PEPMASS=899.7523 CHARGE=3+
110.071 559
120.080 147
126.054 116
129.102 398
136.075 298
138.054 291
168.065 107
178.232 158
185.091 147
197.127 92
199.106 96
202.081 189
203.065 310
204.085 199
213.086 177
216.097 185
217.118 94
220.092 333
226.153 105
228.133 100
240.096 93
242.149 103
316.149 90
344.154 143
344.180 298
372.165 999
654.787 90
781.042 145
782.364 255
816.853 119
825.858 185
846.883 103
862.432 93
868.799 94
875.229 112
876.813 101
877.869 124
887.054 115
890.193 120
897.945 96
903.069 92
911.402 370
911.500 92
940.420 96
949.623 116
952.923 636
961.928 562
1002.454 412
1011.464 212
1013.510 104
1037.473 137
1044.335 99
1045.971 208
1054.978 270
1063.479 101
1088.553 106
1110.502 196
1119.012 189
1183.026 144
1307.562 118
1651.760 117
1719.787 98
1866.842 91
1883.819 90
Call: YAHPEYEERFLQEETVSQQINS [90%]
Calculated monoisotopic mass: 2696.2354 Da | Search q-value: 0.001 | Source protein: Olfactomedin-like protein 2B (OLFML2B, Q68BL8) | Residues: 237-258 | Protein's organism: Homo sapiens | Neutral mass: 2696.235 Da | Order taken from the database: Y1-H3, P4-Q12, N21-S22
Marked peaks: 372.165 -> b3, 952.923 -> b15-H2O++, 961.928 -> b15++, 110.071 -> immonium H, 1002.454 -> b16-H2O++, 911.402 -> b14++, 220.092 -> y2, 203.065 -> y2-NH3, 136.075 -> immonium Y, 1054.978 -> b17++, 782.364 -> b12++, 1011.464 -> b16++, 1045.971 -> b17-H2O++, 1110.502 -> b18-NH3++, 202.081 -> y2-H2O, 1119.012 -> b18++, 216.097 -> internal-SQ, 120.080 -> immonium F, 1183.026 -> b19++, 344.154 -> internal-SQQ, 242.149 -> internal-LQ, 846.883 -> b13++, 228.133 -> internal-IN, 316.149 -> y3-NH3

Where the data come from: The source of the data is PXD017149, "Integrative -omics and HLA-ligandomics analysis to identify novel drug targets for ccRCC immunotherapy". Origin (species): Homo sapiens. Sample details: material: tumor tissue; clinical group: clear cell renal cell carcinoma; extract: HLA class II peptides (Tü39 and L243 immunoprecipitation). No protease digestion was performed before the peptides were measured. Fragmentation: HCD; instrument: LTQ Orbitrap.